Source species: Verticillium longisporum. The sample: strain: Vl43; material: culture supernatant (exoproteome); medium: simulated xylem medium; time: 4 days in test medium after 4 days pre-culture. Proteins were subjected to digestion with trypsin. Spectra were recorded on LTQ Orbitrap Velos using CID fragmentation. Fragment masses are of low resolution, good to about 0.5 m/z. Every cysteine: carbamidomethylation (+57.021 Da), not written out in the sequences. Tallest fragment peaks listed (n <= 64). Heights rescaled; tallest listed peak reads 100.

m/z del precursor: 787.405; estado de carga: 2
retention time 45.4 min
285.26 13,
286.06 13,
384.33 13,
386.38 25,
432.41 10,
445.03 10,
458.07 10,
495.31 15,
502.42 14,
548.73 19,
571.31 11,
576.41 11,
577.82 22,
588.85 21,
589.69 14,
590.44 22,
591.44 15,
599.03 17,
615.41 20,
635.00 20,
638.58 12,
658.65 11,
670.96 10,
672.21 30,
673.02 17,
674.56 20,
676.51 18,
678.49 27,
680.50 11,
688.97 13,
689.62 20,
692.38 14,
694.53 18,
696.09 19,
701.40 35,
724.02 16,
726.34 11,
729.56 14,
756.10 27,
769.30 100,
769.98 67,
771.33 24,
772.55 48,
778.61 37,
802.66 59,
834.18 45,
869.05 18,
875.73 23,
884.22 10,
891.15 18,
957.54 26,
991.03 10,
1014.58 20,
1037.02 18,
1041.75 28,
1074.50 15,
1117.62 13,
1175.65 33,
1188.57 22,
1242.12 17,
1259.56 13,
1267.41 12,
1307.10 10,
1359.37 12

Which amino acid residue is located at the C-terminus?
Lysine, symbol K.

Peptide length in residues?
Length: 15 residues.

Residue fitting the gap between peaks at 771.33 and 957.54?
The distance between the peaks is 186.21, which fits the residue mass of tryptophan (W), 186.08.

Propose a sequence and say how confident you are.
VDLAAM(ox)WSLANAPAK, probability 98%

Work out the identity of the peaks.
p-H2O++ (778.61), y11 (1175.65), y9 (957.54), y4 or y8++ (386.38), y8 (771.33), b11 (1188.57), b10 (1074.50), b12 (1259.56), y13++ (680.50), y6 (571.31)